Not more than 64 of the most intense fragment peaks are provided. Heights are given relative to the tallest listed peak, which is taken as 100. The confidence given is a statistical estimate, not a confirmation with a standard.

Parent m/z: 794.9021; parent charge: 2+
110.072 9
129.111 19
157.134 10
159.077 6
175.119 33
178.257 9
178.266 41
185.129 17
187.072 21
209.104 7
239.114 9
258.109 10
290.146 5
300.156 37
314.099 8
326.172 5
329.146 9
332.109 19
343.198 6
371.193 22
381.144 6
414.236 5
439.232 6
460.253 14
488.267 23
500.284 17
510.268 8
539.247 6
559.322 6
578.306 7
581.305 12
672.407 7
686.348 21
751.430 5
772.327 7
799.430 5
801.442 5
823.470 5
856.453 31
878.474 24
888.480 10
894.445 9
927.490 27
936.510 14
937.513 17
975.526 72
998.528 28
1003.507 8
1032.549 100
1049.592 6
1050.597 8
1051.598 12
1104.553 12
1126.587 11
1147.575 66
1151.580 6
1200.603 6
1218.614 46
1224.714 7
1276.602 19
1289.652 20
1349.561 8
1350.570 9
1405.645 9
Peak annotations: [(1032.549, "y(10)"), (975.526, "y(9)"), (1147.575, "y(11)"), (1218.614, "y(12)"), (300.156, "b(3)"), (175.119, "y(1)"), (878.474, "y(8)"), (488.267, "y(9)²⁺"), (371.193, "b(4)"), (187.072, "b(2)"), (1289.652, "y(13)"), (185.129, "int IA"), (581.305, "y(5)"), (157.134, "int IA-CO"), (258.109, "int AAD"), (510.268, "y(4)"), (539.247, "b(6)-H2O"), (439.232, "y(3)"), (1200.603, "y(12)-H2O"), (159.077, "a(2)"), (343.198, "a(4)")]
Top candidate: GEIAADGPPSLAATYR
How sure: 99%
PTMs: none
Calculated monoisotopic mass: 1587.7893 Da
Error: +0.2 ppm
Bond coverage: 11 of 15
Protein: Probable beta-lactamase family protein (RHE_CH01013, Q2KBG2)
Position in protein: 300-315
Measured neutral mass: 1587.790 Da
Stretches of unproven order: G1-E2, P9-L11, T14-Y15
Further peaks fit a co-eluting peptide: DTDMQAAGLGEPIDR, 2+, precursor 794.87. Ions: y(2) 290.146, b(3) 332.109, y(4) 500.284, y(6) 686.348, y(7) 799.430, y(8) 856.453, y(9) 927.490, y(10) 998.528, y(11) 1126.587

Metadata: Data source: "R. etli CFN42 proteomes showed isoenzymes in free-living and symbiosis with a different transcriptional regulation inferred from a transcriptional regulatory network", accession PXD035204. Source organism: Rhizobium etli CFN 42. Sample details: strain: CFN42; material: free-living cells; setting: free-living culture; time: 6 h growth; medium: minimal medium with ammonium chloride and succinate. The peptides come from proteins digested with trypsin. MS instrument: LTQ | fragmentation: HCD.